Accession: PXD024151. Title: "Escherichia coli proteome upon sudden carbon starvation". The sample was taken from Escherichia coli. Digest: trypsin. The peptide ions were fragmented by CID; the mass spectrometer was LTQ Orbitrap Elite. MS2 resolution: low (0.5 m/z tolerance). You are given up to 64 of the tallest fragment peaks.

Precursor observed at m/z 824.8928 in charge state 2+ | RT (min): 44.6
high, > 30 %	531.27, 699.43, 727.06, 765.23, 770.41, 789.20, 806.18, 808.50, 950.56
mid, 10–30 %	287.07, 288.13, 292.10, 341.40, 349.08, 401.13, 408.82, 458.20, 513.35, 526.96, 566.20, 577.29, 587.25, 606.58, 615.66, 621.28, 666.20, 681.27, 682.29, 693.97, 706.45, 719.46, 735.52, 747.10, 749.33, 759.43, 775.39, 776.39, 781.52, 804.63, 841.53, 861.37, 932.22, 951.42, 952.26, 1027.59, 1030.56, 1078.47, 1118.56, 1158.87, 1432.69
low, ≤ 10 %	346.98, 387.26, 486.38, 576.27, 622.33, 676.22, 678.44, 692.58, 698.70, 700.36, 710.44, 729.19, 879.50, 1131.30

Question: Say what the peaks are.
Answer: y5+ 531.27, y7+ +PA 699.43, y8+ +A 770.41, y9+ +A 841.53, y12++ +M[Oxidation]GQ 587.25, y16++ 781.52, b8+ 808.50, b9+ +A 879.50, b10+ +A 950.56, b12+ +PA 1118.56, y5-H2O+ 513.35, b5-H2O+ 458.20, b9-H2O+ 861.37, b11-NH3+ 1030.56, y7+ 13C 700.36, b10+ 13C 951.42

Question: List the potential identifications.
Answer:
1. SVMASM[Oxidation]GQAAPAPSEAK [0.95]

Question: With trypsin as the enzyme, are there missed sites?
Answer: The peptide contains none.

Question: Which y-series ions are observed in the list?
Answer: y5, y7, y8, y9, y12 and y16.

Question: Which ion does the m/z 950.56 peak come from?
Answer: m/z 950.56: b10+, the first 10 residues (SVMASMGQAA), charge 1+.

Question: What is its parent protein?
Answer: Ethanolamine ammonia-lyase small subunit (eutC, P19636), residues 12 to 28.